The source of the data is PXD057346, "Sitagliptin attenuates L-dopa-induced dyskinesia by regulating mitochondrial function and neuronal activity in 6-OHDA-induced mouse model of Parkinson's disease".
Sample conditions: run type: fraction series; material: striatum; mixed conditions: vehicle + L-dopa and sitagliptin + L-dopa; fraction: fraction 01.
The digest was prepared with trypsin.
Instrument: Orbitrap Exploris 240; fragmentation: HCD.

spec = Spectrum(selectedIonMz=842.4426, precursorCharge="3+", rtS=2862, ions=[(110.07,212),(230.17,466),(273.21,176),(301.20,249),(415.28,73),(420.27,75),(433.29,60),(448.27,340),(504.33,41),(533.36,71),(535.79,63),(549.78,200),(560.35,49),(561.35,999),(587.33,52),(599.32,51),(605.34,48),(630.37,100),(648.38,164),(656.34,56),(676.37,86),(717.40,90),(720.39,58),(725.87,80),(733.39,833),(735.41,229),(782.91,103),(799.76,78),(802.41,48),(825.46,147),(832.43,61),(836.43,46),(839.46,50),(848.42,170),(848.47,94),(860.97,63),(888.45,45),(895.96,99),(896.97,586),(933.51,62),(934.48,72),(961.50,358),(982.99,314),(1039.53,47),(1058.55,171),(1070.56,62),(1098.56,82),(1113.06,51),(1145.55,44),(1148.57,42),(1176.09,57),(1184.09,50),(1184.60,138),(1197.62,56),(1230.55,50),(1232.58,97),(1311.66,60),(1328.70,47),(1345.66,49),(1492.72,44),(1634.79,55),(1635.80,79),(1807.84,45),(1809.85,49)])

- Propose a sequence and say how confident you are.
  1. (tmt)-AFLSSPEHVNRPIN(deam)GN(deam)GK(tmt)Q, secure, 98%

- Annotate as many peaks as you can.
  y3: 561.35
y5: 733.39
b14²⁺: 896.97
cleaved tag: 230.17
b7: 961.50
b2: 448.27
b16²⁺: 982.99
b1: 301.20
b5: 735.41
imm H: 110.07
b8²⁺: 549.78
a1: 273.21
y8: 1058.55
y6: 848.42
b4: 648.38
b12²⁺: 782.91
b4-H2O: 630.37
y14²⁺: 895.96
b5-H2O: 717.40
y4: 676.37
b8: 1098.56
b11-NH3²⁺: 725.87
a2: 420.27
GK(tmt) internal: 415.28
a3: 533.36
a7: 933.51
a8: 1070.56
y10-NH3: 1311.66
y9-NH3: 1197.62
b10²⁺: 656.34
GN(deam)GK(tmt) internal: 587.33
y18²⁺: 1113.06
b9²⁺: 599.32
b13²⁺: 839.46
y17²⁺: 1039.53
y10: 1328.70
p-H2O³⁺: 836.43
b14-NH3²⁺: 888.45
y2: 504.33

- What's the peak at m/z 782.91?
  m/z 782.91 is assigned as b12²⁺, that is, the first 12 residues (AFLSSPEHVNRP), charge 2+.

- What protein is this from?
  Glutathione S-transferase P 2 (Gstp2, P46425), residues 192 to 210 (not unique: other genes encoding it, 1).

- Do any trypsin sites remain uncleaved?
  1; cleavage was missed after K18.

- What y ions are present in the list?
  y2, y3, y4, y5, y6, y8, y10, y14, y17 and y18.